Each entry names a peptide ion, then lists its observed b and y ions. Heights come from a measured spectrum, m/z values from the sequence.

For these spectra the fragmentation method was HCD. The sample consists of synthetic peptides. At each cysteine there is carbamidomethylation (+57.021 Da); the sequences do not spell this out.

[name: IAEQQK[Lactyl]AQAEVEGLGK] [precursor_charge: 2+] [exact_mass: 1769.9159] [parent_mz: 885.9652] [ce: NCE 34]
m/z	Int. (%)	label
147.113	15	y1
185.128	35	b2
204.134	51	y2
314.171	16	b3
317.218	10	y3
374.240	59	y4
442.230	12	b4
503.282	45	y5
570.288	8	b5
602.351	32	y6
729.383	6	y13++
731.393	24	y7
770.404	28	b6
793.905	7	y14++
802.430	44	y8
930.489	32	y9
1001.526	100	y10
1040.537	6	b9
1201.642	52	y11
1329.701	21	y12
1457.759	8	y13
1586.802	6	y14

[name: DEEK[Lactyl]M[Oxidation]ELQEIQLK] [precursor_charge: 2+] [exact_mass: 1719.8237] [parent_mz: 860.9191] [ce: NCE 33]
m/z	Int. (%)	label
147.113	77	y1
245.077	45	b2
260.197	29	y2
388.255	37	y3
501.340	26	y4
574.235	18	b4
574.305	69	y9++
630.382	19	y5
674.363	100	y10++
758.441	27	y6
871.525	26	y7
1000.567	32	y8
1147.603	22	y9

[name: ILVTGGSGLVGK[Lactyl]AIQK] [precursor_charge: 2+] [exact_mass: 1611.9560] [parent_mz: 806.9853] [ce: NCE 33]
m/z	Int. (%)	label
147.113	12	y1
227.175	100	b2
275.171	12	y2
326.244	8	b3
388.255	11	y3
427.292	4	b4
459.293	26	y4
541.334	5	b6
659.409	7	y5
685.388	9	b8
716.430	61	y6
798.472	5	b9
815.499	34	y7
897.540	2	b10
928.583	6	y8
985.604	22	y9
1072.636	14	y10
1129.658	17	y11
1186.679	49	y12
1287.727	60	y13
1386.795	16	y14